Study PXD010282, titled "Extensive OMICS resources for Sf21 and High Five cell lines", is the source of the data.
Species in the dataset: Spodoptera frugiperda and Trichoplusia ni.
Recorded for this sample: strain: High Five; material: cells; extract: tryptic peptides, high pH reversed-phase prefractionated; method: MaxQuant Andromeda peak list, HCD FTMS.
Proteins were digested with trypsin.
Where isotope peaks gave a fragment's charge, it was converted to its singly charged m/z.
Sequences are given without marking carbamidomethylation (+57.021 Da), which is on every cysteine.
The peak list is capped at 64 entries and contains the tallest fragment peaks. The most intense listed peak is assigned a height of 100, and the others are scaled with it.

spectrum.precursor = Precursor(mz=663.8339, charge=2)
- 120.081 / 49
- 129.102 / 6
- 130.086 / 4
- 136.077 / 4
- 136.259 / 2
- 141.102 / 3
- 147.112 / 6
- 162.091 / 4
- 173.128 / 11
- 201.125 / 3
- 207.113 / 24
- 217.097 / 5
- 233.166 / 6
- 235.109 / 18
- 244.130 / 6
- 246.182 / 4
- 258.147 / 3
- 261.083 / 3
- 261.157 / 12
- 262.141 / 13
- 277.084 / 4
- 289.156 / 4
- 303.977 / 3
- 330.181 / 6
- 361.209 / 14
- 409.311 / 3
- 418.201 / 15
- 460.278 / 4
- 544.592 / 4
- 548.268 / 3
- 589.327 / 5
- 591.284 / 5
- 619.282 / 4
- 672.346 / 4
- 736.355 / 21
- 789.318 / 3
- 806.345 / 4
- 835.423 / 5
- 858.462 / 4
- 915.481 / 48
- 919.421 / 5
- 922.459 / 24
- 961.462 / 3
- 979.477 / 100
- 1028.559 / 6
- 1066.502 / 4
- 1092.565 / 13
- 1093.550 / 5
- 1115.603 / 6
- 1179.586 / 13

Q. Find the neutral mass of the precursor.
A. (m/z − 1.00728) × 2 = 1325.653 Da.

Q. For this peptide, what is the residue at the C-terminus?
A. K (lysine).

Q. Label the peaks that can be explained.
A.
y1 147.112
y2 262.141
y3 361.209
y4 460.278
y5 589.327
y6 736.355
y7 835.423
y8 922.459
y9 979.477
y10 1092.565
y11 1179.586
b2 235.109
y1-H2O 129.102
y1-NH3 130.086
y2-H2O 244.130
y8-CH4SO 858.462
y9-CH4SO 915.481
y9-H2O 961.462
y10-CH4SO 1028.559
y11-CH4SO 1115.603
b2-H2O 217.097
b3-H2O 330.181
a2 207.113
SI-CO internal 173.128
SI internal 201.125
SIG internal 258.147
M[Oxidation]E internal 277.084
imm. F 120.081

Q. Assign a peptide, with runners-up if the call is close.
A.
1. FSIGSVM[Oxidation]EVVDK: 0.99

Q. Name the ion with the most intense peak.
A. The m/z 979.477 peak is y9, meaning the last 9 residues (GSVMEVVDK), charge 1+.

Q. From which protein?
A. Polycomb protein Sfmbt-like (LOC113497681, A0A7E5VXT9, Trichoplusia ni), residues 274 to 285.